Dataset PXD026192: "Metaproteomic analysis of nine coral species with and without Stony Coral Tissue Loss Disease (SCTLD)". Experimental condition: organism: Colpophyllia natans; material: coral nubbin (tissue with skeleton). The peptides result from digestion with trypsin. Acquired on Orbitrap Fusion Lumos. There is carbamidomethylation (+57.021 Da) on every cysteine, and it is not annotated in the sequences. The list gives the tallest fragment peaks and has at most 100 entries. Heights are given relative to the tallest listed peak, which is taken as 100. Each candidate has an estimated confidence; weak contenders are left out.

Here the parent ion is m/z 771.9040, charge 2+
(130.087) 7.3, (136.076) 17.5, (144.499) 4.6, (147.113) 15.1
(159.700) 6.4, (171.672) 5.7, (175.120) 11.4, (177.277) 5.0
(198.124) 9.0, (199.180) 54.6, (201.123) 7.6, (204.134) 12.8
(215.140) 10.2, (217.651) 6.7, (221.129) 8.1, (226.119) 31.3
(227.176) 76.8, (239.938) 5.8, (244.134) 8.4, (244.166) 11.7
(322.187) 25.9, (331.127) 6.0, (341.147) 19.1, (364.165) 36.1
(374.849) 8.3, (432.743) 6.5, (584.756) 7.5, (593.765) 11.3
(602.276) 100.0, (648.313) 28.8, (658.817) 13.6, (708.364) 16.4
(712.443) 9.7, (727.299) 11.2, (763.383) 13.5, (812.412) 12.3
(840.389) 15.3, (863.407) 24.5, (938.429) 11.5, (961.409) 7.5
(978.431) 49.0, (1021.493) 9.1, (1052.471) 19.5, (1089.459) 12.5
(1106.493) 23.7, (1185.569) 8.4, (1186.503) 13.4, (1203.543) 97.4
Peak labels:
ion	m/z
y(1) +K	147.11
y(2) +G	204.13
y(3) +C	364.17
y(6) +GNI	648.31
y(8) +SQ	863.41
y(9) +D	978.43
y(10) +Q	1106.49
y(11) +P	1203.54
y(11)++	602.28
y(12)++ +L	658.82
b(2) +LL	227.18
y(1)-NH3	130.09
y(9)-NH3	961.41
y(10)-NH3	1089.46
y(11)-NH3++	593.77
a(2)	199.18
p-NH3++	763.38
int PQ-CO	198.12
int PQ	226.12
int QDS	331.13
int PQD	341.15
Ranked matches:
#1 LLLPQDSQGNICGK, high
Modified residues: only the fixed ones | Elemental formula: C65H111N19O22S | Monoisotopic mass: 1541.7872 Da | Mass error: +4.1 ppm | Cleavages seen: 9 of 13 | Measured neutral mass: 1541.793 Da | Residues whose order the peaks leave open: S7-Q8, G9-I11